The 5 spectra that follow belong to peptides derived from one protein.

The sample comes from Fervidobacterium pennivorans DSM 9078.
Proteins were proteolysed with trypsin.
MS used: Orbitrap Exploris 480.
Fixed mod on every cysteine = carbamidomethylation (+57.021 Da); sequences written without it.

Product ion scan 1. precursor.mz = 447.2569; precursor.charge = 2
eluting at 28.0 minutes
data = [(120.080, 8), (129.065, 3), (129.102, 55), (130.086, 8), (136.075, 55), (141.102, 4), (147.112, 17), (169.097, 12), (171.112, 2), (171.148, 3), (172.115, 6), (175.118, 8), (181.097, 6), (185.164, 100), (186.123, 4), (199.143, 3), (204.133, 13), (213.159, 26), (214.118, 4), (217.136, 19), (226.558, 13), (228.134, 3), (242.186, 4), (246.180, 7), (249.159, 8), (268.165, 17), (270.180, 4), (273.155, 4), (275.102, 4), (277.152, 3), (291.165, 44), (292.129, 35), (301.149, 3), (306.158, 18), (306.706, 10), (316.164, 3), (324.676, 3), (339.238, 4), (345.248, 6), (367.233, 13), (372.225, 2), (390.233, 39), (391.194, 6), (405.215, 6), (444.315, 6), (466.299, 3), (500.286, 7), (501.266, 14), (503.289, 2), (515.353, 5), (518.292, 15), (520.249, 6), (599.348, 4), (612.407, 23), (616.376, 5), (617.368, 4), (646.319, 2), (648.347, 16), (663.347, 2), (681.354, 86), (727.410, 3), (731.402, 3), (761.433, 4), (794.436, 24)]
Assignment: VLYQVSGK
How sure: 99%
Explained peaks: 129.102 = y1-H2O, 130.086 = y1-NH3, 136.075 = Y immonium, 147.112 = y1, 185.164 = a2, 186.123 = y2-H2O, 204.133 = y2, 213.159 = b2, 228.134 = int QV, 249.159 = int LY-CO, 273.155 = y3-H2O, 277.152 = int LY, 291.165 = y3, 292.129 = int YQ, 372.225 = y4-H2O, 390.233 = y4, 391.194 = int YQV, 501.266 = y5-NH3, 518.292 = y5, 663.347 = y6-H2O, 681.354 = y6, 794.436 = y7
Probably co-isolated: LKVNSGQPAVVVK (3+), giving 242.186 = b2, 246.180 = y2, 345.248 = y3, 444.315 = y4, 515.353 = y5, 599.348 = b6, 612.407 = y6, 727.410 = b7

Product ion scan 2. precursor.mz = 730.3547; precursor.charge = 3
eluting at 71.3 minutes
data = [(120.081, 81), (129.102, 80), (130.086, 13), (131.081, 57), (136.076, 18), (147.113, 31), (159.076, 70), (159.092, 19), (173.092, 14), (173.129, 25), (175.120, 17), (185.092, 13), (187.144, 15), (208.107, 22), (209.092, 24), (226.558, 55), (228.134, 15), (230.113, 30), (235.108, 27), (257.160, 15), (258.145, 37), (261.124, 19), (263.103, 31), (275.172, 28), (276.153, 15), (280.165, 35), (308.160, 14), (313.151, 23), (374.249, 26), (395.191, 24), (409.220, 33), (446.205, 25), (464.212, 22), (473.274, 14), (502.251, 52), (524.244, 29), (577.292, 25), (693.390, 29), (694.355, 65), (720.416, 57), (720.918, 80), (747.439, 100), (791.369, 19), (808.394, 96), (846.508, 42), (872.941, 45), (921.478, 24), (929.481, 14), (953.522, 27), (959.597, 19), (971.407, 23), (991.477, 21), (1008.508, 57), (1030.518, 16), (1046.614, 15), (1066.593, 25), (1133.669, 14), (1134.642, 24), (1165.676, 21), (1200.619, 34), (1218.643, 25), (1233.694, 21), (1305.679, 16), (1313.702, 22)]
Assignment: FDENSYKSPISINGLDYAR
How sure: 99%
Explained peaks: 120.081 = F immonium, 136.076 = Y immonium, 175.120 = y1, 235.108 = a2, 263.103 = b2, 409.220 = y3, 524.244 = y4, 694.355 = y6, 791.369 = y7-NH3, 808.394 = y7, 921.478 = y8, 971.407 = b8, 991.477 = y9-NH3, 1008.508 = y9, 1200.619 = y11-H2O, 1218.643 = y11, 1305.679 = y12
Probably co-isolated: SAATLGGWMLGINKNATPEEK (3+), giving 147.113 = y1, 159.076 = b2, 230.113 = b3, 276.153 = y2, 502.251 = y4, 1030.518 = y9, 1313.702 = y12

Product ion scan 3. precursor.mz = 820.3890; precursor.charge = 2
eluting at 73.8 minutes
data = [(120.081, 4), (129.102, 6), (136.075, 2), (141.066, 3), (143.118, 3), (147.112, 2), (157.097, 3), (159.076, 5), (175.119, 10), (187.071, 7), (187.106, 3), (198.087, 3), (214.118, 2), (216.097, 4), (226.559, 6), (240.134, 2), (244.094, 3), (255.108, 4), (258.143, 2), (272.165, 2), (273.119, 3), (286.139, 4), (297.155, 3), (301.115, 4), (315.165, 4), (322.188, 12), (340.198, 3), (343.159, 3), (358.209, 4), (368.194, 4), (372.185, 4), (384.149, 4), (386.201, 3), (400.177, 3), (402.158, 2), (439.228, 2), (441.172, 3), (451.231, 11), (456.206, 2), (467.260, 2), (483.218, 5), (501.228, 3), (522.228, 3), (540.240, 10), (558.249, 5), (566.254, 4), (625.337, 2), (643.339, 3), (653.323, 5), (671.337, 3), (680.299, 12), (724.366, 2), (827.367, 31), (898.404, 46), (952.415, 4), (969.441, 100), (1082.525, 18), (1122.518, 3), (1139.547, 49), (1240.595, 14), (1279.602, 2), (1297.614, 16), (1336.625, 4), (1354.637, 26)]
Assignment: ADVGGTGIAAFNDEFR
How sure: 99%
Explained peaks: 120.081 = F immonium, 129.102 = int VG-CO, 157.097 = int VG, 159.076 = a2, 175.119 = y1, 187.071 = b2, 198.087 = int GGT-H2O, 214.118 = int VGG, 216.097 = int GGT, 258.143 = a3, 273.119 = int GGTG, 286.139 = b3, 315.165 = a4, 322.188 = y2, 343.159 = b4, 451.231 = y3, 483.218 = b6-H2O, 501.228 = b6, 540.240 = b7-H2O, 558.249 = b7, 566.254 = y4, 643.339 = a8, 653.323 = b8-H2O, 671.337 = b8, 680.299 = y5, 724.366 = b9-H2O, 827.367 = y6, 898.404 = y7, 952.415 = y8-NH3, 969.441 = y8, 1082.525 = y9, 1122.518 = y10-NH3, 1139.547 = y10, 1240.595 = y11, 1279.602 = y12-H2O, 1297.614 = y12, 1336.625 = y13-H2O, 1354.637 = y13

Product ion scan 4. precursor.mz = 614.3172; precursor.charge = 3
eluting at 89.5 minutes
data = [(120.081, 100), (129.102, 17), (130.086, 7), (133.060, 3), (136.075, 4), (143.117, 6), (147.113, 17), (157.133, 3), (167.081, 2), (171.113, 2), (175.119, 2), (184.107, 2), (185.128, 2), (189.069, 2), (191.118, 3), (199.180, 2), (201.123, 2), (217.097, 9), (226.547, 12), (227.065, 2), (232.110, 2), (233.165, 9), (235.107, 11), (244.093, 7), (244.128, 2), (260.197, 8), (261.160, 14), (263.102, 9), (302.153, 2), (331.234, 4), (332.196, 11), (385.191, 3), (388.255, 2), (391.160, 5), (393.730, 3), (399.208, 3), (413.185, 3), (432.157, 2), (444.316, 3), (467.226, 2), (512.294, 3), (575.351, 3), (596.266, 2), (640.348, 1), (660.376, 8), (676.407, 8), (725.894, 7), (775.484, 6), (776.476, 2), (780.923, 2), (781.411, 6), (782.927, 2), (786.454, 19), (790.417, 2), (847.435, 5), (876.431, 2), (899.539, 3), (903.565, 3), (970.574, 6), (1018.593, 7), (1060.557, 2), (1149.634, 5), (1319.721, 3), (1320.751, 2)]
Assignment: FDQMGLMDKVTMLAIK
How sure: 99%
Explained peaks: 120.081 = F immonium, 129.102 = y1-H2O, 130.086 = y1-NH3, 143.117 = int GL-CO, 147.113 = y1, 157.133 = int LA-CO, 171.113 = int GL, 185.128 = int LA, 189.069 = int MG, 201.123 = int VT, 235.107 = a2, 244.093 = int DQ, 244.128 = int DK, 260.197 = y2, 263.102 = b2, 302.153 = int MGL, 331.234 = y3, 391.160 = b3, 444.316 = y4, 575.351 = y5, 660.376 = y12++, 676.407 = y6, 725.894 = y13++, 780.923 = y14-H2O++, 781.411 = y14-NH3++, 847.435 = y15++, 903.565 = y8, 1018.593 = y9, 1149.634 = y10

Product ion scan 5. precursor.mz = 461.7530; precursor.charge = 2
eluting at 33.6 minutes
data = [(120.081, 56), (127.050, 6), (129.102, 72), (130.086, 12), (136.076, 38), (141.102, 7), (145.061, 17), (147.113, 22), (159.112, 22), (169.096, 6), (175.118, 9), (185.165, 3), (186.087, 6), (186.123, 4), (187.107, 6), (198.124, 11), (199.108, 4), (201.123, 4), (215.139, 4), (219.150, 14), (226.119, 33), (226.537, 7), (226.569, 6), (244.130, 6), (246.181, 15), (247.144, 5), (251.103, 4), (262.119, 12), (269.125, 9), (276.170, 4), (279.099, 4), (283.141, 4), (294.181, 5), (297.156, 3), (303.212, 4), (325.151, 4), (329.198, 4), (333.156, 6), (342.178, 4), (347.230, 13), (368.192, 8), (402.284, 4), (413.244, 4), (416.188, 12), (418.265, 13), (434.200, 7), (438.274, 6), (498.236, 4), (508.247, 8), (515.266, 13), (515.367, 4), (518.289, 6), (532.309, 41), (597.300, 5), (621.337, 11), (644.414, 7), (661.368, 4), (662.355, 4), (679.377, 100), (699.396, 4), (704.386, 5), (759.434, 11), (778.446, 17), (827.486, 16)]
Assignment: GSVFNATVK
How sure: 99%
Explained peaks: 120.081 = F immonium, 127.050 = b2-H2O, 129.102 = y1-H2O, 130.086 = y1-NH3, 145.061 = b2, 147.113 = y1, 159.112 = int SV-CO, 169.096 = int SV-H2O, 186.087 = int NA, 187.107 = int SV, 201.123 = y4-NH3++, 219.150 = int VF-CO, 226.119 = b3-H2O, 244.130 = b3, 246.181 = y2, 247.144 = int VF, 262.119 = int FN, 333.156 = int FNA, 347.230 = y3, 418.265 = y4, 434.200 = int FNAT, 532.309 = y5, 661.368 = y6-H2O, 662.355 = y6-NH3, 679.377 = y6, 778.446 = y7

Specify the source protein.
pullulanase (Ferpe_1793, H9UEA3).

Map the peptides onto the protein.
FDQMGLMDKVTMLAIK (542-557), ADVGGTGIAAFNDEFR (586-601), GSVFNATVK (606-614), FDENSYKSPISINGLDYAR (716-734), VLYQVSGK (827-834).

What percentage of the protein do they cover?
Together they cover 68 out of 849 residues (8%).